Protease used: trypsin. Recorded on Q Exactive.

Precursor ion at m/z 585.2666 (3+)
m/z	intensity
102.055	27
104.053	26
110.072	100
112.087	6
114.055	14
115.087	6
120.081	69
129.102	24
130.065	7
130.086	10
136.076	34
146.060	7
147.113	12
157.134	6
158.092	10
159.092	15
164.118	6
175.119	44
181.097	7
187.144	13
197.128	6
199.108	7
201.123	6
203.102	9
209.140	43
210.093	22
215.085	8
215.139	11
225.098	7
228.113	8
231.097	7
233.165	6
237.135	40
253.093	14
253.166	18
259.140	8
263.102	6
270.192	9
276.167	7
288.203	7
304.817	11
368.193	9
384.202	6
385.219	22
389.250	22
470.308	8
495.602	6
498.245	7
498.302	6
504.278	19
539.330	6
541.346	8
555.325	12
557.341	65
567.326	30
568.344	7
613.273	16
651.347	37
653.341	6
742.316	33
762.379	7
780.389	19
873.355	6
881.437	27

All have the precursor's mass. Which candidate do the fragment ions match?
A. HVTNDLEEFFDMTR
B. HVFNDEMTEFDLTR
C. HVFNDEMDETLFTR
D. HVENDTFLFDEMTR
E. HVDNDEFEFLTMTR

The peptide is HVFNDEMTEFDLTR (B).

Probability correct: 0.99
Assignments: 102.055 (immonium E) | 104.053 (immonium M) | 110.072 (immonium H) | 112.087 (immonium R-NH3) | 120.081 (immonium F) | 158.092 (y1-NH3) | 175.119 (y1) | 187.144 (LT-CO internal) | 197.128 (LT-H2O internal) | 203.102 (TE-CO internal) | 209.140 (a2) | 215.139 (LT internal) | 231.097 (TE internal) | 237.135 (b2) | 259.140 (y2-NH3) | 263.102 (FD internal) | 276.167 (y2) | 384.202 (b3) | 389.250 (y3) | 498.245 (b4) | 504.278 (y4) | 613.273 (b5) | 651.347 (y5) | 742.316 (b6) | 762.379 (y6-H2O) | 780.389 (y6) | 873.355 (b7) | 881.437 (y7)